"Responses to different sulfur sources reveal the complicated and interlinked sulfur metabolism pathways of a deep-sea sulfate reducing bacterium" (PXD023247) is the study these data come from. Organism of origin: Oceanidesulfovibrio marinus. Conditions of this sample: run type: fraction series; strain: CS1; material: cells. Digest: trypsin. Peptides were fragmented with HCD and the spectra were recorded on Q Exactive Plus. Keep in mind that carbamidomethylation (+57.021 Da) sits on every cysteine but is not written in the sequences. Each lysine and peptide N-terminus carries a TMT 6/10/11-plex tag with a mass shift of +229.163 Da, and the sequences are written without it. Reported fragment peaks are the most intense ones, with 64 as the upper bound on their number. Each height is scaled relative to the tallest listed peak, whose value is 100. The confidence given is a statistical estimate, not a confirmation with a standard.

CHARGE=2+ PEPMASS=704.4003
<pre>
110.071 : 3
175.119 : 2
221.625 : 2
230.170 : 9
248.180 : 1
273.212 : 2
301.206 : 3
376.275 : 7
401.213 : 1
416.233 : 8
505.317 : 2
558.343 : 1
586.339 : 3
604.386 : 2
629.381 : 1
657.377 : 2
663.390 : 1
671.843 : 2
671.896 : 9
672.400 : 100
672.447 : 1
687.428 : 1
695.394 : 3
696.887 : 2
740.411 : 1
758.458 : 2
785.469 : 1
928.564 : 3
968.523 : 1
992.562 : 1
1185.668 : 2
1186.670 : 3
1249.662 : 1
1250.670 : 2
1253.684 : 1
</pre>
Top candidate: ADGLAM(ox)VEK
P(correct): 0.99
Molecular formula: C55[13C]8H108N12[15N]2O19S
Calculated mass: 1406.7845 Da
Precursor error: +1.1 ppm
Matched intensity: 80%
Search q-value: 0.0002
Source protein: Thioredoxin domain-containing protein (E8L03_17265, A0ABX6NIV0)
Species: Oceanidesulfovibrio marinus
Observed mass: 1406.786 Da
Peak identities: 672.400 = p-CH4SO(2+) | 230.170 = cleaved tag | 416.233 = b2 | 376.275 = y1 | 586.339 = b4 | 695.394 = p-H2O(2+) | 301.206 = b1 | 928.564 = y7-CH4SO | 505.317 = y2 | 273.212 = a1 | 657.377 = b5 | 758.458 = y5-CH4SO | 604.386 = y3 | 629.381 = a5 | 558.343 = a4 | 968.523 = b8-CH4SO | 740.411 = b6-CH4SO | 992.562 = y7